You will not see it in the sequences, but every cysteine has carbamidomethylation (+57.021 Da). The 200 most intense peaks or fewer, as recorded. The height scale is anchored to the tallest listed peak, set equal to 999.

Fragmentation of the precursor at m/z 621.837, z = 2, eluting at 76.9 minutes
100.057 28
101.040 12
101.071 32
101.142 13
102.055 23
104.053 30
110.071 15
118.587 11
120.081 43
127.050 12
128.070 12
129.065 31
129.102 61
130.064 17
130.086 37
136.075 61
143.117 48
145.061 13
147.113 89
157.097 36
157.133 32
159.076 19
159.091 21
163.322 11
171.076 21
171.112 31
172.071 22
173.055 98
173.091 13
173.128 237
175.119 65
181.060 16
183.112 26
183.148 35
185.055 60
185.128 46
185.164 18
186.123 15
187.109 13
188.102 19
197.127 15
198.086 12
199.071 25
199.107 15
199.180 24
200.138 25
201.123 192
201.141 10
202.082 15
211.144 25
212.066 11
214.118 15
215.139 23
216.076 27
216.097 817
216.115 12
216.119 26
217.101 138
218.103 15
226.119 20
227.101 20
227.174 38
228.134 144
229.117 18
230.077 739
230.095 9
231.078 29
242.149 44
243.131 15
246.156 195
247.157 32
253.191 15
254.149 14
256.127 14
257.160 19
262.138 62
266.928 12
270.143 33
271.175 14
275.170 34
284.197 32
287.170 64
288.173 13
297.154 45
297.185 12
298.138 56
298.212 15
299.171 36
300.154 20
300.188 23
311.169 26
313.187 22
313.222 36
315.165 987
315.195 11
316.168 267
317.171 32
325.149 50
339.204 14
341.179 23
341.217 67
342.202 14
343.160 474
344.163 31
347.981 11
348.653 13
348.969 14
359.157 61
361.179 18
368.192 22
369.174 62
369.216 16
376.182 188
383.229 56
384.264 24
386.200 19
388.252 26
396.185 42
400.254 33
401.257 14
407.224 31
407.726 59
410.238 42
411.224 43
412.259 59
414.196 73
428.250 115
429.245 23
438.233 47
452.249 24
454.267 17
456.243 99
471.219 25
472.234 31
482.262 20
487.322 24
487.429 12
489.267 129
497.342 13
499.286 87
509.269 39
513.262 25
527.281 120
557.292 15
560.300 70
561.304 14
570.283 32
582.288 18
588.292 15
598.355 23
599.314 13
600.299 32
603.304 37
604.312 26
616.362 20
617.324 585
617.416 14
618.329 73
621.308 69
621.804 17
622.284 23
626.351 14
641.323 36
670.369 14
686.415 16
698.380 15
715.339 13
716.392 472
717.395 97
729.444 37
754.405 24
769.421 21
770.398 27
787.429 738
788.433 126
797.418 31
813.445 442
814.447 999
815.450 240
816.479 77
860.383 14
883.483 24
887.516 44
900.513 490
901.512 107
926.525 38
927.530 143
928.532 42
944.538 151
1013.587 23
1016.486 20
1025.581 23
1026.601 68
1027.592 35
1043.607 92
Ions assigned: 147.113 -> y1 +K, 262.138 -> y2 +D, 376.182 -> y3 +N, 489.267 -> y4 +L, 560.300 -> y5 +A, 617.324 -> y6 +G, 716.392 -> y7 +V, 787.429 -> y8 +A, 900.513 -> y9 +L, 1013.587 -> y10 +L, 173.055 -> b2 +DG, 230.077 -> b3 +G, 343.160 -> b4 +L, 456.243 -> b5 +L, 527.281 -> b6 +A, 626.351 -> b7 +V, 754.405 -> b9 +GA, 129.102 -> y1-H2O, 130.086 -> y1-NH3, 359.157 -> y3-NH3, 599.314 -> y6-H2O, 600.299 -> y6-NH3, 698.380 -> y7-H2O, 769.421 -> y8-H2O, 770.398 -> y8-NH3, 883.483 -> y9-NH3, 212.066 -> b3-H2O, 325.149 -> b4-H2O, 438.233 -> b5-H2O, 509.269 -> b6-H2O, 145.061 -> a2, 202.082 -> a3, 315.165 -> a4, 499.286 -> a6, 598.355 -> a7, 101.071 -> int(GA-CO), 129.065 -> int(GA), 143.117 -> int(GL-CO), 157.097 -> int(VG), 157.133 -> int(LA-CO), 171.112 -> int(GL), 185.128 -> int(LA), 199.180 -> int(LL-CO), 200.138 -> int(LN-CO), 227.174 -> int(LL), 228.134 -> int(LN), 242.149 -> int(GAL), 284.197 -> int(GLL), 298.212 -> int(LLA), 299.171 -> int(ALN), 341.217 -> int(GGLL), 414.196 -> int(ALND), 231.078 -> b3 13C, 316.168 -> a4 13C, 317.171 -> a4 13C2, 344.163 -> b4 13C, 561.304 -> y5 13C, 618.329 -> y6 13C, 717.395 -> y7 13C, 788.433 -> y8 13C, 901.512 -> y9 13C
Proposed sequence: DGGLLAVGALNDK (prob. 0.99)
Mods: none
Elemental formula: C53H91N15O19
Bonds covered: 11 of 12
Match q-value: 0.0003
Observed mass: 1241.659 Da
Order not fixed by the main ion series: D1-G2
Another precursor seems to contribute: SIVGASLEVIQK [z=2] - 201.123 -> b2, 275.170 -> y2, 388.252 -> y3, 428.250 -> b5, 487.322 -> y4, 616.362 -> y5, 729.444 -> y6, 816.479 -> y7, 887.516 -> y8, 944.538 -> y9, 1043.607 -> y10

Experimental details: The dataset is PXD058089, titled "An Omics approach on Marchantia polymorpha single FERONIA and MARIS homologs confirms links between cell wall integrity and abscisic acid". The sample originates from Marchantia polymorpha. Sample details: run type: fraction series; material: thallus with rhizoids; pooled conditions: Tak-1, Tak-2, Mpfer-1, Mpmri-1; extract: strong cation exchange fractionation; fraction: SCX fraction 5. Digestion: trypsin. The spectra come from Q Exactive Plus, and fragmentation was by HCD.